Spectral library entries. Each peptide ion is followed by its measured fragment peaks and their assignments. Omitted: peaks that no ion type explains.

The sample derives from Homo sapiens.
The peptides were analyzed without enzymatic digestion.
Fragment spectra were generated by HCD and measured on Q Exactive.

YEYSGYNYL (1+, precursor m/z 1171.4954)
86.097 16 L/I immonium
87.056 10 N immonium
136.076 100 Y immonium
265.118 18 a2+
290.113 19 int YSG-H2O
293.113 89 b2+
295.166 26 y2+
308.124 35 int YSG
335.134 33 int GYN
409.210 15 y3+
422.167 34 int SGYN
437.166 13 int EYSG
441.176 20 int YNY
456.176 43 b3+
471.187 20 int YSGY
498.195 28 int GYNY
525.196 14 b4-H2O+
543.206 12 b4+
572.232 22 a5+
582.219 34 b5-H2O+
600.230 50 b5+
612.267 13 y5-NH3+
699.297 17 y6-NH3+
735.300 35 a6+
745.280 21 b6-H2O+
763.292 27 b6+
859.323 25 b7-H2O+
860.309 42 b7-NH3+
862.357 12 y7-NH3+
877.330 29 b7+
879.392 16 y7+
1022.396 10 b8-H2O+
1023.375 11 b8-NH3+
1040.392 30 b8+
Chance of being right: 99%

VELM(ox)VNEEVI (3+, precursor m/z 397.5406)
84.045 12 E-H2O immonium
86.097 100 L/I immonium
87.056 2 N immonium
102.055 23 E immonium
132.102 54 y1+
201.123 26 a2+
229.118 10 b2+
231.170 2 y2+
489.262 58 y4+
684.346 3 b6-H2O+
702.354 2 b6+
813.389 5 b7-H2O+
831.402 5 b7+
942.430 2 b8-H2O+
960.447 4 b8+
Chance of being right: 85%

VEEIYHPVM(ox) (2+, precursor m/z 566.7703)
84.045 21 E-H2O immonium
86.097 100 L/I immonium
102.055 24 E immonium
110.072 25 H immonium
136.076 17 Y immonium
166.053 24 y1+
201.123 76 a2+
229.118 60 b2+
265.119 5 y2+
358.161 16 b3+
362.174 37 y3+
481.224 7 y4-H2O+
497.252 5 int YHPV
499.233 12 y4+
543.255 15 int EIYH
662.294 17 y5+
711.378 4 y6-CH4SO+
775.377 18 y6+
840.425 9 y7-CH4SO+
904.423 40 y7+
1033.471 13 y8+
Chance of being right: 99%

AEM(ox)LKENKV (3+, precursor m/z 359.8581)
84.045 25 E-H2O immonium
84.081 49 K-NH3 immonium
86.097 100 L/I immonium
102.055 36 E immonium
118.087 15 y1+
173.092 59 a2+
201.087 28 b2+
246.180 7 y2+
309.181 8 y5++
348.121 7 b3+
365.723 9 y6++
407.246 17 y7-CH4SO++
430.732 13 y7-NH3++
439.246 32 y7++
471.255 8 y4-H2O+
471.768 16 y8-CH4SO++
485.272 6 int LKEN
489.264 11 y4+
494.760 36 y8-H2O++
500.277 11 int KENK
503.766 36 y8++
617.358 11 y5+
712.431 6 y6-H2O+
730.441 9 y6+
Chance of being right: 99%